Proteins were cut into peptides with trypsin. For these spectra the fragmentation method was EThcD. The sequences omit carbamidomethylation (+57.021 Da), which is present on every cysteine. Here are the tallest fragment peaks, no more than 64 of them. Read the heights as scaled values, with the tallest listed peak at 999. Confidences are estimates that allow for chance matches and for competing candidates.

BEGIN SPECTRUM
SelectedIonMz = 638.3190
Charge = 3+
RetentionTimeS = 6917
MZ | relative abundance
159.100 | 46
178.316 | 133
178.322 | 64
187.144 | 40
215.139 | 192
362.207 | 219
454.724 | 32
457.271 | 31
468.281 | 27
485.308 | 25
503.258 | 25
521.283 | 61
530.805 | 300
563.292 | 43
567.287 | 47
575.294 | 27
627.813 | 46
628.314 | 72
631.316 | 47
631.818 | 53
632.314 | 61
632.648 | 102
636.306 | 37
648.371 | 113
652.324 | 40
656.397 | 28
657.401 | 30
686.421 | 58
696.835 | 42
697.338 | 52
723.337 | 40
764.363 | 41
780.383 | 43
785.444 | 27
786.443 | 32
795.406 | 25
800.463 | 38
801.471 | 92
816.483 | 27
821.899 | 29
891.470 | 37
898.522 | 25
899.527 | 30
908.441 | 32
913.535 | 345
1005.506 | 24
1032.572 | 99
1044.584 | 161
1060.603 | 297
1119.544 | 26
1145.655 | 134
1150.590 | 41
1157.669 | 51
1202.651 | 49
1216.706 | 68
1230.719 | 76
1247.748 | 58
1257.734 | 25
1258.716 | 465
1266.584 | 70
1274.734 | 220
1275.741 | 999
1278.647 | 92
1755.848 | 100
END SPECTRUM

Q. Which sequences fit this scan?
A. LGTPVYM(+15.99)QVQQMFAQR 98%

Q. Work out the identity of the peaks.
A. 648.371 (c(6)), 632.648 (precursor-NH3+++), 1755.848 (c(15)), 1278.647 (c(11)), 1266.584 (z(10)), 632.314 (precursor-H2O+++), 521.283 (y(4)), 159.100 (z(1)), 780.383 (y(6)), 1150.590 (c(10)), 764.363 (z(6)), 652.324 (y(5)), 723.337 (y(11)++), 636.306 (z(5)), 454.724 (y(7)++), 908.441 (y(7)), 468.281 (b(5)), 1119.544 (z(9)), 485.308 (c(5)), 795.406 (c(7)), 1005.506 (b(9))
Apparently also in the isolation window: TLFPNVIETLK, 2+, precursor 637.87. Ions: 215.139 (b(2)), 362.207 (b(3)), 816.483 (y(7)), 913.535 (y(8)), 1060.603 (y(9))